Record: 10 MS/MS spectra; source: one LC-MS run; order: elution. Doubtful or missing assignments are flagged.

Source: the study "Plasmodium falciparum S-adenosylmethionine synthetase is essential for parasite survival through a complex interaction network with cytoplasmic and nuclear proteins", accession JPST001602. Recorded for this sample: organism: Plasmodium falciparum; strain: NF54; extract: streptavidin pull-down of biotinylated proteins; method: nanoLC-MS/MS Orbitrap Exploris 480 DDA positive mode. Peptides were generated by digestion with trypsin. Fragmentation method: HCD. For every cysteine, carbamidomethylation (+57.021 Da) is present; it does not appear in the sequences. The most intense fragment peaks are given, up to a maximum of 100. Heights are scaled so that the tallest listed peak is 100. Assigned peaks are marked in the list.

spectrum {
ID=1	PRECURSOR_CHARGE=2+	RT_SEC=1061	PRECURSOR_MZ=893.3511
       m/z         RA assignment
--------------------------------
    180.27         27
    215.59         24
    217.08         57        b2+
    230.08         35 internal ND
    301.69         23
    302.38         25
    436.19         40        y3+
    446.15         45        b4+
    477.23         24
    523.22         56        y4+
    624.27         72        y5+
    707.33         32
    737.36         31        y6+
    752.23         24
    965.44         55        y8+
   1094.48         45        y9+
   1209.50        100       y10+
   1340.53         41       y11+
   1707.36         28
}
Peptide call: SENDMDENNITSCEK (99%)
Modified residues: only the fixed ones | Formula: C67H108N20O33S2 | Stretches of unproven order: S1-E2, N3-D4, C13-K15

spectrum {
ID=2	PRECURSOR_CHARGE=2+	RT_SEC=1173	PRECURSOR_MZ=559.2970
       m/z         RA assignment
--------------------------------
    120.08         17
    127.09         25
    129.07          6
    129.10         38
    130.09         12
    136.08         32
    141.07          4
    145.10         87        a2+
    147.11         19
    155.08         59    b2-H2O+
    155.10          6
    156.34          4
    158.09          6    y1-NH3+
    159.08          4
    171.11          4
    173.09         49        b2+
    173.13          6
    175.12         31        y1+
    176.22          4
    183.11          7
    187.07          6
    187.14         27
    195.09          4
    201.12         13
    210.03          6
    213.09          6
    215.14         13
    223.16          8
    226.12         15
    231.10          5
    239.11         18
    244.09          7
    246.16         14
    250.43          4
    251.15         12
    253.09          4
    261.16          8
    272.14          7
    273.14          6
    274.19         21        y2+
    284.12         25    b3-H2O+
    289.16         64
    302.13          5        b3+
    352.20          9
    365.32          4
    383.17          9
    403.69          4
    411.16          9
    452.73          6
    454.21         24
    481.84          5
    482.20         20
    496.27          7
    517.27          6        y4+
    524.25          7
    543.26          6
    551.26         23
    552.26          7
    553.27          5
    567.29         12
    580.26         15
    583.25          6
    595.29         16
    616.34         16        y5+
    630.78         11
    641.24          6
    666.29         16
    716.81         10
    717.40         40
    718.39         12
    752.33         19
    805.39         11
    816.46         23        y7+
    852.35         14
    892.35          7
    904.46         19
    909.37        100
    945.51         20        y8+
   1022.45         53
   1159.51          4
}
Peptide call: ATEVTVQDVR (99%)
Modified residues: none | Formula: C46H80N14O18 | Stretches of unproven order: A1-T2, V4-T5, Q7-D8

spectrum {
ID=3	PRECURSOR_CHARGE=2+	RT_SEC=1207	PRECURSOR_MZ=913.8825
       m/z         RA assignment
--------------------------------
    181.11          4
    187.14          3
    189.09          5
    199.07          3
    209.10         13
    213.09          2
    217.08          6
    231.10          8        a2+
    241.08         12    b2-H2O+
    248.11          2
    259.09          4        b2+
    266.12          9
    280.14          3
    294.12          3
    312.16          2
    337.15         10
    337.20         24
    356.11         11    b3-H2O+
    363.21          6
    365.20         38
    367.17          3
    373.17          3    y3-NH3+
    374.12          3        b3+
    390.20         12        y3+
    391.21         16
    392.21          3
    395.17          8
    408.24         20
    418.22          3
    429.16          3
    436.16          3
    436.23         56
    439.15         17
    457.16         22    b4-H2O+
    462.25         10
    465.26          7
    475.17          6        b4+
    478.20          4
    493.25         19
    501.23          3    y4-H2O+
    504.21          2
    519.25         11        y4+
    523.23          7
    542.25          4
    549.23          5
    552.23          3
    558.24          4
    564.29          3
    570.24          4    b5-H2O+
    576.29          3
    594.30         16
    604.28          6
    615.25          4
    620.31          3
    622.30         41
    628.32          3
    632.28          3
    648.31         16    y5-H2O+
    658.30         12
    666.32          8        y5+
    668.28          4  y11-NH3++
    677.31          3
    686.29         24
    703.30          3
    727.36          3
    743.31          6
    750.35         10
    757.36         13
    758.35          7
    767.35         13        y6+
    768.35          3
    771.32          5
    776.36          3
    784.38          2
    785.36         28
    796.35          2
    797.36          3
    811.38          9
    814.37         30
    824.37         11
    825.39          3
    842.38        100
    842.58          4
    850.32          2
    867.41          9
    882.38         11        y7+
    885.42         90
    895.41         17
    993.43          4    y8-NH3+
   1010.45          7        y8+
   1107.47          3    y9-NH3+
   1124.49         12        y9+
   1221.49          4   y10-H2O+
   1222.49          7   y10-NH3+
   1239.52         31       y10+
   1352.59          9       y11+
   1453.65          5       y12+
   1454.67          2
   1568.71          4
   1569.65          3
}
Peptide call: EEDTIDNQDTFENEK (99%)
Modified residues: none | Formula: C74H111N19O35 | Stretches of unproven order: N13-K15

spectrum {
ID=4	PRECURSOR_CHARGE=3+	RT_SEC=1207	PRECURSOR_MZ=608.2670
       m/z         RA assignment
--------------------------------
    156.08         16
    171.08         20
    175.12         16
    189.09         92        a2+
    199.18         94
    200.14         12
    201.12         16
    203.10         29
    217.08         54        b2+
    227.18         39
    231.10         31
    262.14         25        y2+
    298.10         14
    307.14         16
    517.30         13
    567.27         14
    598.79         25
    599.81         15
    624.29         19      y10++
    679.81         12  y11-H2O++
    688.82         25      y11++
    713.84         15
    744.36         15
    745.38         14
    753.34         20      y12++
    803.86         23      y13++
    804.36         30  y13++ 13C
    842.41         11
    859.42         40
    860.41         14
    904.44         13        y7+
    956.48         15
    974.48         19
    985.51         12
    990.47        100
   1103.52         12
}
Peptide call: SETEEDLDLERDEDK (90%)
Modified residues: none | Formula: C72H115N19O36 | Stretches of unproven order: S1-E2, D6-D8, L9-E13, D14-K15

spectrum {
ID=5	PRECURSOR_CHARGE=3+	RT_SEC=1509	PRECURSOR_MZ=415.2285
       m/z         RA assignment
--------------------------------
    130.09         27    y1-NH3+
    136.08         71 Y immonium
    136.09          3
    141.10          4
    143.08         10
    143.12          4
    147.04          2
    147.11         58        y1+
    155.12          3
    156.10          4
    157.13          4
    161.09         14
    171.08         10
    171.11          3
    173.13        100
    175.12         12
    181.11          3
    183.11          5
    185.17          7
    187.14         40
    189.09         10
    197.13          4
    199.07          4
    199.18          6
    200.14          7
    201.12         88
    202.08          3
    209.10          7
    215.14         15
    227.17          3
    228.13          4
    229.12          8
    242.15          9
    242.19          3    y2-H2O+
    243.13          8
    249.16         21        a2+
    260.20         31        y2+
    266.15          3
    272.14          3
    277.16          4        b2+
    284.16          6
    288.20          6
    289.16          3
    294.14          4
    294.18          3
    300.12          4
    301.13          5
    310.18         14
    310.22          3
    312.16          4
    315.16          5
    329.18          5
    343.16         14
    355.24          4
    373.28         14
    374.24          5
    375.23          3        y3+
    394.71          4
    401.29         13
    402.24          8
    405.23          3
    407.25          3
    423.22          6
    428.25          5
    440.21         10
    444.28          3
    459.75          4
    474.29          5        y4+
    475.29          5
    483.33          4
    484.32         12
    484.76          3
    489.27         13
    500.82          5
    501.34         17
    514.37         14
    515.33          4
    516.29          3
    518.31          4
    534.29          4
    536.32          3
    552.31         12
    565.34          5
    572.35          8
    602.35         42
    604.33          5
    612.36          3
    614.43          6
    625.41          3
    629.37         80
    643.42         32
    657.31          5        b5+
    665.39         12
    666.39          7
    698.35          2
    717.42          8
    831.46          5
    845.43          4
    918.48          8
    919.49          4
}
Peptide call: LYHNELVDLK (95%)
Modified residues: none | Formula: C57H90N14O17 | Stretches of unproven order: L1-Y2, H3-E5

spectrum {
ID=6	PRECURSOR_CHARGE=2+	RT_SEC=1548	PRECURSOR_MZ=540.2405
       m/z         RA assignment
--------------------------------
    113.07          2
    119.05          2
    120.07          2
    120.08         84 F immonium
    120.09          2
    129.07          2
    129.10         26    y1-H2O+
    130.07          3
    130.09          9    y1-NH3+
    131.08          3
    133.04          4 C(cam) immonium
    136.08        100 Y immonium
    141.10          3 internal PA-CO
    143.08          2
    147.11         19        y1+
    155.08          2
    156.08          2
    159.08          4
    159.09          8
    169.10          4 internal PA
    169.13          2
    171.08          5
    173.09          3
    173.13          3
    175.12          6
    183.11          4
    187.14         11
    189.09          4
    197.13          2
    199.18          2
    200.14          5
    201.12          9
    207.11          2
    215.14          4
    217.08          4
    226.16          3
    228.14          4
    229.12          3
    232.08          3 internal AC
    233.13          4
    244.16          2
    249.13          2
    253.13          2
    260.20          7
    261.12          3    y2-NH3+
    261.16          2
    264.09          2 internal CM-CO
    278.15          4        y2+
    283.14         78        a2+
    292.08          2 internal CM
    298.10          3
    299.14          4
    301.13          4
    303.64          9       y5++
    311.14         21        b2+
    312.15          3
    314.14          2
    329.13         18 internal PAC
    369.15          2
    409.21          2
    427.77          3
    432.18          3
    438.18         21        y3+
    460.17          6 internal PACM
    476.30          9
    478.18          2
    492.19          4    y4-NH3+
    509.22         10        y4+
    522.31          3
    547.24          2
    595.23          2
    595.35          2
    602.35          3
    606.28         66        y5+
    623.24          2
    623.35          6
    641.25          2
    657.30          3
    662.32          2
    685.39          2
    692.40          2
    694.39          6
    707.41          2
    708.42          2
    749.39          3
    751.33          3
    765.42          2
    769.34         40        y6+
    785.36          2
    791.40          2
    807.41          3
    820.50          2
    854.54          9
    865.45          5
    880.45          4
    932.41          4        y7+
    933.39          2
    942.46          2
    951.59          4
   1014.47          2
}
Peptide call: FYYPACMK (99%)
Modified residues: only the fixed ones | Formula: C51H70N10O12S2 | Stretches of unproven order: none
Looks chimeric with: KPPVDGIILK (2+), giving b2+ 226.16, y2+ 260.20, b7+ 707.41, b8+ 820.50, y8+ 854.54, y9+ 951.59

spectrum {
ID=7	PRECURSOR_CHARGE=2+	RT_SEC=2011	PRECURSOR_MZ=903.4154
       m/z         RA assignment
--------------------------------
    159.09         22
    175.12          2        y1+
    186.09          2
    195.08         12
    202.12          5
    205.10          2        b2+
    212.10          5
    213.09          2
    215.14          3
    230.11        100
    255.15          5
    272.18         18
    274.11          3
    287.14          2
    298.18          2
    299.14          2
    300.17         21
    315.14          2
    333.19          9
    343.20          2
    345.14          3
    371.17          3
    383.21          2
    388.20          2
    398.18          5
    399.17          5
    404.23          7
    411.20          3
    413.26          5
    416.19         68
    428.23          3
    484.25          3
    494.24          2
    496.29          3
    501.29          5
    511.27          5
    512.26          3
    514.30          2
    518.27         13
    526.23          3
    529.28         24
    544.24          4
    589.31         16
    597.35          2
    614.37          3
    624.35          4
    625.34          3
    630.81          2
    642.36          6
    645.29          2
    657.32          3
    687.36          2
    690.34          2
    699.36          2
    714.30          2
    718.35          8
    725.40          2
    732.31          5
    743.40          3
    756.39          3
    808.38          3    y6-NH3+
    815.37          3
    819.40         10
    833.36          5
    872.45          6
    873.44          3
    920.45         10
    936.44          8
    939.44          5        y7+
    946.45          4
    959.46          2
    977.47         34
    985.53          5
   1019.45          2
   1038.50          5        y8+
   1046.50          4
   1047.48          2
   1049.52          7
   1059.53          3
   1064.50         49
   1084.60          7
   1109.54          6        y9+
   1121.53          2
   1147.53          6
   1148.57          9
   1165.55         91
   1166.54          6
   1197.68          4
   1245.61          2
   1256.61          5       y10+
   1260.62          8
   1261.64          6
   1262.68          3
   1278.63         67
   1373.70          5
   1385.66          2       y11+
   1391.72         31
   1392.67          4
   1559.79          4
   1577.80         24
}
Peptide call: FGSEEFAVNEYNIMR (90%)
Modified residues: none | Formula: C80H116N20O26S | Stretches of unproven order: F1-G2, S3-E4, N9-M14

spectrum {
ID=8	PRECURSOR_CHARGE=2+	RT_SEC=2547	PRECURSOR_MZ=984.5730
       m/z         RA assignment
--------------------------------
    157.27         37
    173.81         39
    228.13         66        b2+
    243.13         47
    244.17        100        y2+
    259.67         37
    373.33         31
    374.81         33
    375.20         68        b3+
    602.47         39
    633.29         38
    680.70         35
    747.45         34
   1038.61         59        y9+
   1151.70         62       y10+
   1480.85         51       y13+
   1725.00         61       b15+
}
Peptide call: INFLTDILNSNRPLIPK (90%)
Modified residues: none | Formula: C90H150N24O25 | Stretches of unproven order: I1-N2, T5-I7, N9-I15, P16-K17

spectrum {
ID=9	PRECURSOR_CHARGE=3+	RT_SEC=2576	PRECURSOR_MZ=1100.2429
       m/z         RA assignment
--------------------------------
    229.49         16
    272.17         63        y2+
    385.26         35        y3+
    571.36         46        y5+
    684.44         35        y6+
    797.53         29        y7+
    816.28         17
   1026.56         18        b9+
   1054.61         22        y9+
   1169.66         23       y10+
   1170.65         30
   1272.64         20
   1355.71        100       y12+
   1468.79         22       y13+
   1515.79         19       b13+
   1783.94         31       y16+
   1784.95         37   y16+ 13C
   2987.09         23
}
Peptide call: IKNEQVNSINDFISNNLGEDQEILSVIPR (90%)
Modified residues: none | Formula: C142H232N40O50 | Stretches of unproven order: I1-I9, N10-I13, S14-N16, G18-E19, Q21-E22, S25-V26, P28-R29

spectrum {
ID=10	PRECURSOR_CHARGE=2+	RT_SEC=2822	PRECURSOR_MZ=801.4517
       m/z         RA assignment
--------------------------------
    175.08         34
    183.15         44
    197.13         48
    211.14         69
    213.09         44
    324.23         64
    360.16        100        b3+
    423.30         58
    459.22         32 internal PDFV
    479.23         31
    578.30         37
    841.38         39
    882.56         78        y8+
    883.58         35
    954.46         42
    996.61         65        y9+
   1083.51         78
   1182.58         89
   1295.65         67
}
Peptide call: FPDFVNPLAIDLIK (60%) or anything else (40%)